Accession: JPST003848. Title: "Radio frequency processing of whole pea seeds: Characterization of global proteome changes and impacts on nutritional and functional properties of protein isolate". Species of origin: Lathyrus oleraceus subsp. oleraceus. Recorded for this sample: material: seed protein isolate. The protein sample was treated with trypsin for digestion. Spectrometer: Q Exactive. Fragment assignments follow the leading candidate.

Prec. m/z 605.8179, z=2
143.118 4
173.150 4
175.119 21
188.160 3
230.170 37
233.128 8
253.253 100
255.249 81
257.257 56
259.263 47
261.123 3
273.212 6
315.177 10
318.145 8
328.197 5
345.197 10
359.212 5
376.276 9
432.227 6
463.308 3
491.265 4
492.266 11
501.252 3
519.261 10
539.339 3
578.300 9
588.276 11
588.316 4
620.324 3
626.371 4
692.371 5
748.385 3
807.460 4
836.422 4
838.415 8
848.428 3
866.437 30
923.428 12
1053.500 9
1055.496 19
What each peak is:
  175.119 y1 +R
  692.371 y6
  866.437 y8 +SS
  345.197 b1 +[TMT6plex]-D
  432.227 b2 +S
  519.261 b3 +S
  923.428 b7
  328.197 y3-NH3
  588.316 y5-NH3
  848.428 y8-H2O
  501.252 b3-H2O
  588.276 b4-H2O
  491.265 a3
  318.145 int(PYG)
  230.170 cleaved tag
Best candidate: [TMT6plex]-DSSSPYGLR - 0.99
Mods: a TMT 6/10/11-plex tag on the N-terminus | Precursor mass error: +1.6 ppm | Matched intensity: 28% | Cleavages seen: 5 of 8 | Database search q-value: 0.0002 | Observed mass: 1209.621 Da